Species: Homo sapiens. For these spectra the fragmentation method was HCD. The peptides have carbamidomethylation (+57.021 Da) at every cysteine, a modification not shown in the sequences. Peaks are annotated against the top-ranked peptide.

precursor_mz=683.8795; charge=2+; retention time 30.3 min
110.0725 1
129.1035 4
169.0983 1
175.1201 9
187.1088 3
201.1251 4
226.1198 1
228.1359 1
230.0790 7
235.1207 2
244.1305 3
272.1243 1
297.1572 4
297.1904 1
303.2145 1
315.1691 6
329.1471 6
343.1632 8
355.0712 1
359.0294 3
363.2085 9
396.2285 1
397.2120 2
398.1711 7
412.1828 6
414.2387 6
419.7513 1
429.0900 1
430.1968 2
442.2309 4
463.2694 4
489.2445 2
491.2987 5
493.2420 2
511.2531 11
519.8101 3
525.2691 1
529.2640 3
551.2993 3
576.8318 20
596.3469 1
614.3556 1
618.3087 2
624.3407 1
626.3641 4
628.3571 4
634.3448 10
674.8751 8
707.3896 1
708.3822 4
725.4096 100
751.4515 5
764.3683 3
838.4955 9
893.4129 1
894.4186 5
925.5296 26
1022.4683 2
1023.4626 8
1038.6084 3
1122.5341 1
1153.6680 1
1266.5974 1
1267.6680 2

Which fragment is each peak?
immonium H	110.07
y1	175.12
a2	187.11
internal LS	201.13
internal GGL	228.14
internal DGG	230.08
internal PH	235.12
a3	244.13
b3	272.12
y2	303.21
internal GGLS	315.17
b4	329.15
internal DGGL	343.16
y6²⁺	363.21
a5	414.24
y7²⁺	419.75
b5	442.23
y8²⁺	463.27
y4	491.30
b6-H2O	511.25
y9²⁺	519.81
b6	529.26
internal PHSTK	551.30
y11²⁺	576.83
b7-H2O	624.34
y5	628.36
y12²⁺	634.34
p-H2O²⁺	674.88
y6-NH3	708.38
y6	725.41
y7	838.50
y8	925.53
y9	1038.61

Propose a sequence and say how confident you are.
VDGGLSIPHSTKR
Conf.: 99%
Lower-ranked matches: none close

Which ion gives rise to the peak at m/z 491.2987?
The peak at m/z 491.2987 is the ion y4, which here means the last 4 residues (STKR), charge 1+.